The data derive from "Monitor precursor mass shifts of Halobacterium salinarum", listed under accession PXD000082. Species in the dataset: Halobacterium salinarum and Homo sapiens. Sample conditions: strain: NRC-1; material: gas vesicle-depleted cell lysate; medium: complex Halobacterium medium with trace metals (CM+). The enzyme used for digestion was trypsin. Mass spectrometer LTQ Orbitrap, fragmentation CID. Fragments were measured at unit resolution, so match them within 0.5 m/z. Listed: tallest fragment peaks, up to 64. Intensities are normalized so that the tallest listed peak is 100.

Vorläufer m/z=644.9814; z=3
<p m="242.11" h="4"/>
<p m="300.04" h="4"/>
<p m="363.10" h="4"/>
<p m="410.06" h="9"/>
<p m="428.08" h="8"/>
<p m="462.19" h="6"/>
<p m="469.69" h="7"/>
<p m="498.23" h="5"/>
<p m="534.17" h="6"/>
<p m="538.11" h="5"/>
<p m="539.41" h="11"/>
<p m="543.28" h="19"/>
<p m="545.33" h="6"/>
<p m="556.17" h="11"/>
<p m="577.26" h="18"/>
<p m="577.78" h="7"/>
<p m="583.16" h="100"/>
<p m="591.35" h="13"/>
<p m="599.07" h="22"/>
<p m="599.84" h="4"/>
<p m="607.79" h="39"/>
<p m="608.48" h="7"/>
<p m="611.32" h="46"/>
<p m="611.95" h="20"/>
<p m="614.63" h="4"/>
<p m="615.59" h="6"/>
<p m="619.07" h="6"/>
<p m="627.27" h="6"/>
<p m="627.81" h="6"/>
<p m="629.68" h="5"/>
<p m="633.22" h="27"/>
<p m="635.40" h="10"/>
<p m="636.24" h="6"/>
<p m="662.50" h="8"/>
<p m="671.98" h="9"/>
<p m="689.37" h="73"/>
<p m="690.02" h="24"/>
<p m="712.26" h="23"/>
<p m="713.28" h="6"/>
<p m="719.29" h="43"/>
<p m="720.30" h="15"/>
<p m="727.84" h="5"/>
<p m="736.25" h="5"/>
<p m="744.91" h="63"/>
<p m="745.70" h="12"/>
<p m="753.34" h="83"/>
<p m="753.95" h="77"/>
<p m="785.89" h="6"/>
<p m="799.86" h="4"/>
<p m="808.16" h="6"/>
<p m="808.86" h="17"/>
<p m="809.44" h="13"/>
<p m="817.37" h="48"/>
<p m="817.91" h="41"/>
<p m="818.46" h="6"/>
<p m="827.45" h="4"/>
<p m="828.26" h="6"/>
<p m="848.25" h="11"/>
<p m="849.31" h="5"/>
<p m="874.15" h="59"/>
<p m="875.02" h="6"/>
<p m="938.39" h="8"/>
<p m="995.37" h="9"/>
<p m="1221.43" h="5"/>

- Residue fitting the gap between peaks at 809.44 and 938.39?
  They sit 128.95 apart, and that matches glutamate (E) (residue mass 129.04).

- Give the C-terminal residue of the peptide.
  Lysine, K.

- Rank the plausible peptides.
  {"ADLQQRPEFEGAEVTDK": "99%"}

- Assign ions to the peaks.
  363.10 (y3) | 462.19 (y4) | 591.35 (y5) | 719.29 (y7) | 848.25 (y8) | 995.37 (y9) | 498.23 (y9++) | 1221.43 (y11) | 611.32 (y11++) | 689.37 (y12++) | 753.34 (y13++) | 817.37 (y14++) | 874.15 (y15++) | 583.16 (y15+++) | 300.04 (b3) | 428.08 (b4) | 556.17 (b5) | 712.26 (b6) | 809.44 (b7) | 938.39 (b8) | 469.69 (b8++) | 543.28 (b9++) | 607.79 (b10++) | 671.98 (b12++) | 736.25 (b13++) | 785.89 (b14++) | 410.06 (b4-H2O) | 538.11 (b5-H2O) | 627.27 (b11-H2O++) | 827.45 (b15-H2O++) | 599.07 (b10-H2O++ or b10-NH3++) | 808.86 (y14-NH3++ or y14-H2O++) | 713.28 (b6 isotope) | 720.30 (y7 isotope) | 849.31 (y8 isotope)

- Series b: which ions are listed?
  b3, b4, b5, b6, b7, b8, b9, b10, b12, b13 and b14.

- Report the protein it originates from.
  FAD-dependent oxidoreductase (Homolog togeranylgeranyl reductase) (VNG_0439C, Q9HS24, Halobacterium salinarum), residues 249 to 265.

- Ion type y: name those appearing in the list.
  y3, y4, y5, y7, y8, y9, y11, y12, y13, y14 and y15.